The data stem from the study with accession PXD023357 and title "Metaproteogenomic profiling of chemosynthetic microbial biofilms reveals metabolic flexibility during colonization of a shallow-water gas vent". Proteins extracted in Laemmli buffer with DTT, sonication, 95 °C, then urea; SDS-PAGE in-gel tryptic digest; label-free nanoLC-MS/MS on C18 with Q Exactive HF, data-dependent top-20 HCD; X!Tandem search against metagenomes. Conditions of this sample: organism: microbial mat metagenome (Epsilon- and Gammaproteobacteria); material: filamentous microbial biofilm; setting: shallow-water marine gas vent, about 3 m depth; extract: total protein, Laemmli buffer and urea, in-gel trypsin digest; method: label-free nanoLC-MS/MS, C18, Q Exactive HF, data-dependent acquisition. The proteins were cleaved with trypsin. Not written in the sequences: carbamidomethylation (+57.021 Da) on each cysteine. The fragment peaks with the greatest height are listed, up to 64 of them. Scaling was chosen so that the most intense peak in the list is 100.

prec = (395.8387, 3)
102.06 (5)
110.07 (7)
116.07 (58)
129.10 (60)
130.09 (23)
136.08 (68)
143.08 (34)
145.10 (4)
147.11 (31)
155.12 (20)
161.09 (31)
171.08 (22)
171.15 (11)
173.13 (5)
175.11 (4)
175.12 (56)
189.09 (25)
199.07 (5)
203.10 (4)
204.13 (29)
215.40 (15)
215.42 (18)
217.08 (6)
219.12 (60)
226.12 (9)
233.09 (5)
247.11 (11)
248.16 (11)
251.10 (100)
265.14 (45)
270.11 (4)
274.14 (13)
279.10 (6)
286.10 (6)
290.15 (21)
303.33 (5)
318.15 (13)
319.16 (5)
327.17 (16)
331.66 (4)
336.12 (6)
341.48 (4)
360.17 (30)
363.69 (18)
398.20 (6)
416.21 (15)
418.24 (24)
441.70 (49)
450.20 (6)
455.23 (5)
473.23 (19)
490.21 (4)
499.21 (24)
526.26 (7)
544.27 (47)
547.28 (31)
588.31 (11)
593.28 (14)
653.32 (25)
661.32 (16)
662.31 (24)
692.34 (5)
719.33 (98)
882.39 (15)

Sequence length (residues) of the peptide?
Its length is 10 residues.

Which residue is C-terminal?
Arginine [R].

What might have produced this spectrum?
SSEYGDEKDR 99%

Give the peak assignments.
- imm. E, 102.06
- imm. Y, 136.08
- y1, 175.12
- y4-H2O(2+), 265.14
- y4(2+), 274.14
- b3-H2O, 286.10
- y2, 290.15
- y5(2+), 331.66
- YGD internal, 336.12
- y6(2+), 360.17
- y3, 418.24
- y7(2+), 441.70
- y4, 547.28
- y5, 662.31
- y6, 719.33
- y7, 882.39

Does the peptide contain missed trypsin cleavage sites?
Yes, 1: after K8.

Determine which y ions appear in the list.
y1, y2, y3, y4, y5, y6 and y7.

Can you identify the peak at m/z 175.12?
The signal at m/z 175.12 is annotated y1: the last residue (R), charge 1+.